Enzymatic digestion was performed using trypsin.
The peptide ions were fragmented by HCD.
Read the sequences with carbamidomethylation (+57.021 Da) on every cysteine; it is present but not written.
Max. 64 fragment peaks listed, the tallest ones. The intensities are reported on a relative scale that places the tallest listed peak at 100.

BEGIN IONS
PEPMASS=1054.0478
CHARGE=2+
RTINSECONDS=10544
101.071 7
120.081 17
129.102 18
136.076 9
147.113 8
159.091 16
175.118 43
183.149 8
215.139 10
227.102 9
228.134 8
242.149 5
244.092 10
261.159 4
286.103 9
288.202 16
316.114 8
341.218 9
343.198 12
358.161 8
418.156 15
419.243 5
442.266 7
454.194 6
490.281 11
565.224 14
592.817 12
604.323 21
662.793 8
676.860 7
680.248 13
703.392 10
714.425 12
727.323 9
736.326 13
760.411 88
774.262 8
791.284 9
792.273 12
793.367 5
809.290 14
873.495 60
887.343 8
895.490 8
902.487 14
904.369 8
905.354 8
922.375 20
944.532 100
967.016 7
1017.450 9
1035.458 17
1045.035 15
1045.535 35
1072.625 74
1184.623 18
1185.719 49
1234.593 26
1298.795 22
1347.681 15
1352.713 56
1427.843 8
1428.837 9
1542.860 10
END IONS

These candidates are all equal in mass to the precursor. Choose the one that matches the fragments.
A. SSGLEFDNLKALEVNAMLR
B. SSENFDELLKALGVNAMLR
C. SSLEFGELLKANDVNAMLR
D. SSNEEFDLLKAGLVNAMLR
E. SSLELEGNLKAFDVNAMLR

B - SSENFDELLKALGVNAMLR.

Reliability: very strong, 99%
Fragment assignments: 120.081 = Imm-F; 175.118 = y_1; 242.149 = internal-ALG; 244.092 = internal-EN; 286.103 = b_3-H2O; 288.202 = y_2; 341.218 = internal-ALGV; 358.161 = internal-DEL; 418.156 = b_4; 419.243 = y_3; 490.281 = y_4; 565.224 = b_5; 604.323 = y_5; 680.248 = b_6; 703.392 = y_6; 714.425 = y_13++; 760.411 = y_7; 791.284 = b_7-H2O; 792.273 = b_7-NH3; 809.290 = b_7; 873.495 = y_8; 902.487 = y_16++; 904.369 = b_8-H2O; 905.354 = b_8-NH3; 922.375 = b_8; 944.532 = y_9; 967.016 = y_17++; 1017.450 = b_9-H2O; 1035.458 = b_9; 1045.035 = prec-H2O++; 1045.535 = prec-NH3++; 1072.625 = y_10; 1185.719 = y_11; 1234.593 = b_11; 1298.795 = y_12; 1347.681 = b_12; 1427.843 = y_13; 1428.837 = y_13 13C; 1542.860 = y_14